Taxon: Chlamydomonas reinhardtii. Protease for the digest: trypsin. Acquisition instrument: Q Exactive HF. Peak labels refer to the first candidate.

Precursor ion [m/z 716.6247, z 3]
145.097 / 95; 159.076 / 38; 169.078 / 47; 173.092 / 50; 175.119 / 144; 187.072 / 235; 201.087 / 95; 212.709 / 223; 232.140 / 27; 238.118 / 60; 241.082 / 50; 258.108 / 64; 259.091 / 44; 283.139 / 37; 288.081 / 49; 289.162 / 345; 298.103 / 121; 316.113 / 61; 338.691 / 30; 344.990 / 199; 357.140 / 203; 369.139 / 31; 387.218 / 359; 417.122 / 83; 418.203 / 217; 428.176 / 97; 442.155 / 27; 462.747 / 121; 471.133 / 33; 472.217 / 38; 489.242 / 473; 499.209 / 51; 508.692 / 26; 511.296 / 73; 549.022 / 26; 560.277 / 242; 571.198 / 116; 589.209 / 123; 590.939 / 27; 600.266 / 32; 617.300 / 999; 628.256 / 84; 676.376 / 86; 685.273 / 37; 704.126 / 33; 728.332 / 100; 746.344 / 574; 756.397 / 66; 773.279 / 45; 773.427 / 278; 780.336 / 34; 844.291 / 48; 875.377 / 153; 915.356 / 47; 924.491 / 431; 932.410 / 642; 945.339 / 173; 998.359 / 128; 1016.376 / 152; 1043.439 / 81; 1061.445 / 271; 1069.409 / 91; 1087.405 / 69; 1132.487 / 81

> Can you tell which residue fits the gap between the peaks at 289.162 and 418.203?
The residue mass of glutamate (E) is 129.043, which matches the gap of 129.041.

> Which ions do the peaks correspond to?
175.119 is y1, 232.140 is y2, 289.162 is y3, 418.203 is y4, 489.242 is y5, 560.277 is y6, 617.300 is y7, 746.344 is y8, 875.377 is y9, 932.410 is y10, 1061.445 is y11, 1132.487 is y12, 780.336 is y17(2+), 173.092 is b2, 589.209 is b6, 945.339 is b10, 1016.376 is b11, 1087.405 is b12, 472.217 is y5-17, 600.266 is y7-17, 728.332 is y8-18, 1043.439 is y11-18, 442.155 is b5-18, 571.198 is b6-18, 998.359 is b11-18, 1069.409 is b12-18, 145.097 is a2, 159.076 is internal-AN[+0.9840]-28, 187.072 is internal-AN[+0.9840], 201.087 is internal-AE, 241.082 is internal-EE-18, 258.108 is internal-DAA, 259.091 is internal-EE, 288.081 is internal-N[+0.9840]GD, 298.103 is internal-EGE-18, 316.113 is internal-EGE, 357.140 is internal-PSGD, 417.122 is internal-N[+0.9840]GDE, 428.176 is internal-PSGDA

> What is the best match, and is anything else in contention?
TAN[+0.9840]GDEPSGDAAEGEEGAAEGGR [0.95]